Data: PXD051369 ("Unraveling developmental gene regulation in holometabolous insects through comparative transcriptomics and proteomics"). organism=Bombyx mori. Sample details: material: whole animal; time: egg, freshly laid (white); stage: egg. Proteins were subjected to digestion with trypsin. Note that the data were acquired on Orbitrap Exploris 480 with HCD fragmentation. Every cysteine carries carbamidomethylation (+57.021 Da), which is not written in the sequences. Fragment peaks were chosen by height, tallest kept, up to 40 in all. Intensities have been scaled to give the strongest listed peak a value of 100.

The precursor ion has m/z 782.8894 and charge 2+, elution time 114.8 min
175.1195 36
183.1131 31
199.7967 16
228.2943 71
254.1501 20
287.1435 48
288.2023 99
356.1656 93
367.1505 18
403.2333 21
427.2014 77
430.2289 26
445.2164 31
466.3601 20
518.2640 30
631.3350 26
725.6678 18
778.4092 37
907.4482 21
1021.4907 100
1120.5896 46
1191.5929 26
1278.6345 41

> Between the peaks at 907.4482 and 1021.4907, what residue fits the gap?
The gap amounts to 114.0425; the matching residue is asparagine (N) at residue mass 114.0429.

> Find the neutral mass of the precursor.
Multiplying (m/z − 1.00728) by 2 gives a neutral mass of 1563.764 Da.

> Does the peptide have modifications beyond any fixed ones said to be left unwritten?
Affirmative: acetylation on the N-terminus.

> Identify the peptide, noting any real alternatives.
(+42.01)-MISAVNEFLDDLR (0.99)

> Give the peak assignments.
175.1195 → y1
287.1435 → b2
288.2023 → y2
356.1656 → b3-H2O
403.2333 → y3
427.2014 → b4-H2O
445.2164 → b4
518.2640 → y4
631.3350 → y5
778.4092 → y6
907.4482 → y7
1021.4907 → y8
1191.5929 → y10
1278.6345 → y11

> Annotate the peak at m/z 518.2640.
You are looking at y4 at m/z 518.2640, which corresponds to the last 4 residues (DDLR), charge 1+.